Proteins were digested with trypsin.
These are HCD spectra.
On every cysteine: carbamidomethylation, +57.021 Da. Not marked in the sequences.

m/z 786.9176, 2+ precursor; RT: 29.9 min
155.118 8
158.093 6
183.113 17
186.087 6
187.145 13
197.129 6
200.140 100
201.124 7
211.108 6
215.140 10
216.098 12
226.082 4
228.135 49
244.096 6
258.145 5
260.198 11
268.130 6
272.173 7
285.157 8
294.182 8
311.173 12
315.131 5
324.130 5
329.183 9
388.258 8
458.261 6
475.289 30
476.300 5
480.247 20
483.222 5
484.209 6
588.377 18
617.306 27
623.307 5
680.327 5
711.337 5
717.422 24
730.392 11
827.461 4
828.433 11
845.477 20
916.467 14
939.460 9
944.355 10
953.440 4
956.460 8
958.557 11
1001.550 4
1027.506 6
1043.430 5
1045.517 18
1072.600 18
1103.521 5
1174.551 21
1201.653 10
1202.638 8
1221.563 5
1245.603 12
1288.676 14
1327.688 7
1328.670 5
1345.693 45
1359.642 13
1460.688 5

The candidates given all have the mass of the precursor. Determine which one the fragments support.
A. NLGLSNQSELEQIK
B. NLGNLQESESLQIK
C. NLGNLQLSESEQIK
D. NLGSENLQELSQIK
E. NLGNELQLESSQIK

Pick D, NLGSENLQELSQIK. Match counts for b and y ions: 6 for A, 8 for B, 6 for C, 13 for D and 7 for E.

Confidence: firm
Assigned peaks: int. LS-H2O (183.113), a2 (200.140), int. LS (201.124), b2-NH3 (211.108), int. SQ (216.098), int. EN-H2O (226.082), b2 (228.135), int. EN (244.096), int. LGS (258.145), y2 (260.198), b3-NH3 (268.130), b3 (285.157), y3 (388.258), y4-NH3 (458.261), y4 (475.289), b5-H2O (483.222), b5-NH3 (484.209), y5 (588.377), b7-NH3 (711.337), y6 (717.422), y7-H2O (827.461), y7 (845.477), y8 (958.557), y9 (1072.600), y10 (1201.653), y11 (1288.676), y12-H2O (1327.688), y12-NH3 (1328.670), y12 (1345.693)
Looks chimeric with: LTNAEEWIHGEFK, charge 2, m/z 787.39; its peaks: b2 (215.140), y2 (294.182), b3 (329.183), y4 (480.247), y5 (617.306), y6 (730.392), y7 (916.467), y8 (1045.517), y9 (1174.551), y10 (1245.603), y11 (1359.642), y12 (1460.688)